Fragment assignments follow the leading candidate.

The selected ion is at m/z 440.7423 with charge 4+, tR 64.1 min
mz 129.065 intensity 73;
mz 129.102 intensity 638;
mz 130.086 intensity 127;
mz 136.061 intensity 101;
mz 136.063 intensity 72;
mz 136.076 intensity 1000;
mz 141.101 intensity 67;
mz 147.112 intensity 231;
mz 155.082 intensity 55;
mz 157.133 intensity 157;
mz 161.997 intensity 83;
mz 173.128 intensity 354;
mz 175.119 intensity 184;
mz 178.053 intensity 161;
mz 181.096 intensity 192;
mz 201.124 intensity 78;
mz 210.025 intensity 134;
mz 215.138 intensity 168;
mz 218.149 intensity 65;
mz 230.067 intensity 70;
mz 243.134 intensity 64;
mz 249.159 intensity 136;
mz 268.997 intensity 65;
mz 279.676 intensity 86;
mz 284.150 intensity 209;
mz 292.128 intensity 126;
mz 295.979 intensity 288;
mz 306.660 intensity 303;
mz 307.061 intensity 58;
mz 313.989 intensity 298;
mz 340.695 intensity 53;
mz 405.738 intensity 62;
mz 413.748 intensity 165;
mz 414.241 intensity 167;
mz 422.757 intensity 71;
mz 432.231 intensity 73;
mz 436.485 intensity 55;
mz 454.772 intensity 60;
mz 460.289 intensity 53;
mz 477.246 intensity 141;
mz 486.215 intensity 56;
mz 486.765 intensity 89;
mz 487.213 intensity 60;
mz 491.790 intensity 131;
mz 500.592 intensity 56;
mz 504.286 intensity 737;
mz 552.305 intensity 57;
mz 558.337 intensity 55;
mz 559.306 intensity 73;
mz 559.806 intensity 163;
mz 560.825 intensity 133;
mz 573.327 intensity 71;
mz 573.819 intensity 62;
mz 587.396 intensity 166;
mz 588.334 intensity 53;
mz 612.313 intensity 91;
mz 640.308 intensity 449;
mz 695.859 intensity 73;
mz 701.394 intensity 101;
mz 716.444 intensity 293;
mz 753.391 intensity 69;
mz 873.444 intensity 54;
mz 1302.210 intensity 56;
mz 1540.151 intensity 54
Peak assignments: y1 +K (147.112); y5 (587.396); y6 +E (716.444); y7++ +Q (422.757); y8++ +Y (504.286); y9++ +I (560.825); b5 (477.246); b6 +Y (640.308); b7 +I (753.391); y1-H2O (129.102); y1-NH3 (130.086); y7-H2O++ (413.748); y7-NH3++ (414.241); y9-NH3++ (552.305); a6 (612.313); prec-NH3++++ (436.485); imm Y (136.076)
Top hit: SGKGFYIYQEGVKRK [high]
Formula: C81H126N22O22
Precursor mass error: -0.9 ppm
Intensity explained: 47%
Taxon: Homo sapiens

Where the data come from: The study covers Homo sapiens and Mus musculus. The digestion used trypsin. Spectra were acquired on Q Exactive.